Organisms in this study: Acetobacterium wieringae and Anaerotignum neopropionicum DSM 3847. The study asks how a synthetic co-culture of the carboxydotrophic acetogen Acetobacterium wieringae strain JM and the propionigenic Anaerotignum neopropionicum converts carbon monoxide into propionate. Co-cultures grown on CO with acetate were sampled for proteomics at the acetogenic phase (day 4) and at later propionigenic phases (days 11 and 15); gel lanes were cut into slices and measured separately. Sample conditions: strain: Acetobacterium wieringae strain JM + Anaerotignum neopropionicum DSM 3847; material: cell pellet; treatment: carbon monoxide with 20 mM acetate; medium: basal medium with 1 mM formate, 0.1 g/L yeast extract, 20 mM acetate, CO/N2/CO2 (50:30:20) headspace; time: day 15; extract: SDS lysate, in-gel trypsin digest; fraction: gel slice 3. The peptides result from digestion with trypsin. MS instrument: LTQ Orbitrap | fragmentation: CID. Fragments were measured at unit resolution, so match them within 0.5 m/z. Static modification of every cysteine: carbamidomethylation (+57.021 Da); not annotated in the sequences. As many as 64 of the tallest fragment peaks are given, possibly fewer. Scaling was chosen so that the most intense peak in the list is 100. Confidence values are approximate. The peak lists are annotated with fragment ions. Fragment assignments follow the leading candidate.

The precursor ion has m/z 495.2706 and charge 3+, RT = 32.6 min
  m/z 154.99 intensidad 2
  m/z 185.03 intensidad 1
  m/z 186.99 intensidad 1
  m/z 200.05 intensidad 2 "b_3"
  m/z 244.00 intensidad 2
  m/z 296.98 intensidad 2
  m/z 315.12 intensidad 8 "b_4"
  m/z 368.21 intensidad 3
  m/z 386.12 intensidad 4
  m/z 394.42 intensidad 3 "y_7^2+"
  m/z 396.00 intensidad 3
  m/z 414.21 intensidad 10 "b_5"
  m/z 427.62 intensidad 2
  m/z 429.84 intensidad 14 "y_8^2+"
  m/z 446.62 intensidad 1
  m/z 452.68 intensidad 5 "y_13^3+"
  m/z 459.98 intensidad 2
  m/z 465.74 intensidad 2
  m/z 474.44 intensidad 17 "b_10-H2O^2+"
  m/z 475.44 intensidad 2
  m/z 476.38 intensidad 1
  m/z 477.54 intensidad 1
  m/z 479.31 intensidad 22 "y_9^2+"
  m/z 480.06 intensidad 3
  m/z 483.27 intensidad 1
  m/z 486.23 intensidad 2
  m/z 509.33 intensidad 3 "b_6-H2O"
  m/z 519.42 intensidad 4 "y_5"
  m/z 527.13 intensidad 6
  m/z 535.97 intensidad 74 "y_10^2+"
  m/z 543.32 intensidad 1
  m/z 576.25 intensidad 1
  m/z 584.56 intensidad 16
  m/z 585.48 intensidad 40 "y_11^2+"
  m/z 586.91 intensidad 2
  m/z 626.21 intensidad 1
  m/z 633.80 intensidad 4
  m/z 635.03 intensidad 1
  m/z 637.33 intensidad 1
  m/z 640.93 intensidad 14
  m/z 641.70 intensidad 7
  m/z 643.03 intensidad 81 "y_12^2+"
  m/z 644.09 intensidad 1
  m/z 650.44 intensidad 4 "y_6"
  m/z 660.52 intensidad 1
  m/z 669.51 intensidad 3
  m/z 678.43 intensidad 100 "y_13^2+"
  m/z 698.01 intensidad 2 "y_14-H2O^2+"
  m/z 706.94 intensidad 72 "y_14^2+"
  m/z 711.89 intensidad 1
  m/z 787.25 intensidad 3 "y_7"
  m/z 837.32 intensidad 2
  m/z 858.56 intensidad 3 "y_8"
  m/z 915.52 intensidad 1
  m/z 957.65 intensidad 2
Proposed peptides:
- AGADVLVAHMGLTTK	99%
Mods: none | Elemental formula: C64H110N18O20S | Theoretical neutral mass: 1482.7864 Da | Precursor mass error: +2.4 ppm | Intensity explained: 82% | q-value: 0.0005 | Neutral mass: 1482.790 Da | Residues whose order the peaks leave open: G11-K15